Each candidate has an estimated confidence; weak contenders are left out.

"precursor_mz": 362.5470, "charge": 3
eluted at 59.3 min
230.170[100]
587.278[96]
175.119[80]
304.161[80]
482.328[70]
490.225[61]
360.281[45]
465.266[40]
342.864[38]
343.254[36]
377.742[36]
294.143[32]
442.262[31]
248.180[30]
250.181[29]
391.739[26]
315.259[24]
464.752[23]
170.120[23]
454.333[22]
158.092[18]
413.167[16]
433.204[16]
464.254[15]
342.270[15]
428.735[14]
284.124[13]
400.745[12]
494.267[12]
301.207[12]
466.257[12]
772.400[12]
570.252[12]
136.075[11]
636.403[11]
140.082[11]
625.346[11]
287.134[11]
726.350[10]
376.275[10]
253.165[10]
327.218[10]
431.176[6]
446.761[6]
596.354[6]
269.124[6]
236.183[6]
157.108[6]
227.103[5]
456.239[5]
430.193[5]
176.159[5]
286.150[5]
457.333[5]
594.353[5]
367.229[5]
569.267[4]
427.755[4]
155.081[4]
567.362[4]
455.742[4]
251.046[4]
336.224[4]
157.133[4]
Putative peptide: [+229.1629]-LRPGEER
ID confidence: firm, 99%
Runners-up: nothing close
Molecular formula: C43[13C]4H81N14[15N]O14
Calculated monoisotopic mass: 1084.6192 Da
Matched intensity: 59%
Bond coverage: 6 of 6
Protein's organism: Homo sapiens
Observed mass: 1084.619 Da
Order not shown by the fragments: none
Peak identities:
ion	m/z
internal-PG	155.081
y1-H2O	157.108
y1-NH3	158.092
y1	175.119
whole tag	230.170
b2++	250.181
internal-PGE	284.124
y2-H2O	286.150
y2-NH3	287.134
y5++	294.143
y2	304.161
a1	315.259
b4++	327.218
b1	343.254
b5++	391.739
internal-PGEE	413.167
y3	433.204
b2-NH3	482.328
y4	490.225
y5-H2O	569.267
y5-NH3	570.252
y5	587.278
b4-NH3	636.403
y6-NH3	726.350

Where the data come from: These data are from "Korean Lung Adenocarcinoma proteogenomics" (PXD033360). This sample is of Homo sapiens origin. Recorded for this sample: material: lung tissue; clinical group: never-smoker lung adenocarcinoma without EGFR or ALK alteration; extract: tryptic peptides, high-pH reversed-phase fraction, global proteome; fraction: 6. The digestion used trypsin. MS/MS on Q Exactive, fragmentation by HCD.